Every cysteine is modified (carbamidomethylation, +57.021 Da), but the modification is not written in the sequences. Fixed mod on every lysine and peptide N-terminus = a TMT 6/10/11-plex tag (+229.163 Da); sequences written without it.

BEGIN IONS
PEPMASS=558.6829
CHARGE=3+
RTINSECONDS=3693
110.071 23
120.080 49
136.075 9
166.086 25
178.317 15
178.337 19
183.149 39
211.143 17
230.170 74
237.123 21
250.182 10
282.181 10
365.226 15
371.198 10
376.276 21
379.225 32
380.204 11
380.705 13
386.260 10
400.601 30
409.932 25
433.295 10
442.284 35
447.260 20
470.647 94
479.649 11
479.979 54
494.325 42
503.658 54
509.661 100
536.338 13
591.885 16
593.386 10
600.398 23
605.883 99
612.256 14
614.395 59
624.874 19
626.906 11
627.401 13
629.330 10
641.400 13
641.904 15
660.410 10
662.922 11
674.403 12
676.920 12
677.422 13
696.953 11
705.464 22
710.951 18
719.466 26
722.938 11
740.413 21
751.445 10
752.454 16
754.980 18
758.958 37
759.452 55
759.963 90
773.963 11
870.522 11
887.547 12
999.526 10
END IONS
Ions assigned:
120.080 → imm. F
166.086 → y1+
230.170 → whole tag
237.123 → y2+
250.182 → b2++
282.181 → internal-PIA
379.225 → b4++
447.260 → y4+
600.398 → a3+
605.883 → b6-NH3++
614.395 → b6++
662.922 → b7++
710.951 → b8-NH3++
719.466 → b8++
740.413 → b4-NH3+
754.980 → b9++
870.522 → b5+
First choice: LREELKPIAF
Confidence in the match: 0.99
Calculated mass: 1673.0282 Da
Measured neutral mass: 1673.027 Da

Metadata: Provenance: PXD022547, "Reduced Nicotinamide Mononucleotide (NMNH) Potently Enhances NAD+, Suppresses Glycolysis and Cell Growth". Derived from Homo sapiens. The sample: material: cultured cells. For digestion, trypsin was used. Recorded with HCD fragmentation (instrument: Orbitrap Fusion Lumos).